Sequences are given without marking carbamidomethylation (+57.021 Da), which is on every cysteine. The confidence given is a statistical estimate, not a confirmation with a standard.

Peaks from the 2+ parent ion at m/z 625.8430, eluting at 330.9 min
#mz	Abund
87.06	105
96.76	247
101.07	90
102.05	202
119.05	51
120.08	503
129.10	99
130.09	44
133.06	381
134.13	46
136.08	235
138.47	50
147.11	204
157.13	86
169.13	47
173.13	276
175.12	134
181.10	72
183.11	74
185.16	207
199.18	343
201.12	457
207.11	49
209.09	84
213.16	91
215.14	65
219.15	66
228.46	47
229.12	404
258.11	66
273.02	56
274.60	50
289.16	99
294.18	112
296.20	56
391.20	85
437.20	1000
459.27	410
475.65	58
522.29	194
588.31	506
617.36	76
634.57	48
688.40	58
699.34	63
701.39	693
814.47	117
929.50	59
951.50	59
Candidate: [Gln->pyro-Glu]-QPIDIIEGLNR, high
Calculated mass: 1249.6667 Da
Mass error: +3.8 ppm
Share of listed intensity explained: 43%
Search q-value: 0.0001
Protein match: Succinate--CoA ligase [ADP-forming] subunit beta, mitochondrial (TRIADDRAFT_25488, B3RWF5)
Precursor neutral mass: 1249.671 Da
Order taken from the database: Q1-P2, G8-L9
Peak labels: b4 (437.20) | y6 (701.39) | y5 (588.31) | y4 (459.27) | imm(E) (102.05) | y1 (175.12) | y7 (814.47) | a3 (294.18) | imm(N) (87.06) | y2 (289.16) | imm(Q) (101.07) | b2 (209.09) | a2 (181.10) | y8 (929.50)

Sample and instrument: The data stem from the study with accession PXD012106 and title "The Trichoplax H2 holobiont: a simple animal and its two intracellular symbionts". organism=Trichoplax sp. H2. The sample: material: whole animals. enzyme=trypsin. Instrument used: Q Exactive. Fragmentation used: HCD.